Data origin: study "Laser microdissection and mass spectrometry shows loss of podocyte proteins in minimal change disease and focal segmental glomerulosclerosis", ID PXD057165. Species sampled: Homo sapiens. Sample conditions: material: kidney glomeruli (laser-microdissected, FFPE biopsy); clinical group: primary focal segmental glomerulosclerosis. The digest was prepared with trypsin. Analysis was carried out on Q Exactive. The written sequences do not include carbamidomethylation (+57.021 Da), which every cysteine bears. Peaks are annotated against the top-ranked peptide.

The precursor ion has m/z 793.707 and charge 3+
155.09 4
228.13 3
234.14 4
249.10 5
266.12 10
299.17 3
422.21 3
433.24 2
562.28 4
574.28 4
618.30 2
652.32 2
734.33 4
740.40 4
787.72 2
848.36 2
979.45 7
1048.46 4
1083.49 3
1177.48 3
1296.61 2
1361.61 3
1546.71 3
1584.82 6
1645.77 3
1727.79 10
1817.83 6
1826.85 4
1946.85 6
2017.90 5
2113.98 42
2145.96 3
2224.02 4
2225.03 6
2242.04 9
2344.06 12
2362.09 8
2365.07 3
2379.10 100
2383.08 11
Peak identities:
234.14  y2 +SK
433.24  y4 +AQ
562.28  y5 +E
734.33  y7 +GD
1083.49  y10 +SYV
1727.79  y16
1826.85  y17 +V
979.45  y18++ +M
2113.98  y20 +GV
2242.04  y21 +Q
266.12  b2 +HQ
422.21  b4 +GV
652.32  b6 +MV
1296.61  b12
1546.71  b14 +SY
1645.77  b15 +V
1817.83  b17 +GD
1946.85  b18 +E
2017.90  b19 +A
2145.96  b20 +Q
2224.02  y21-H2O
2225.03  y21-NH3
249.10  b2-NH3
2379.10  precursor
Peptide call: HQGVMVGMGQK[+28.0313]DSYVGDEAQSK (confidence 80%); alternatively another sequence or form (confidence 20%)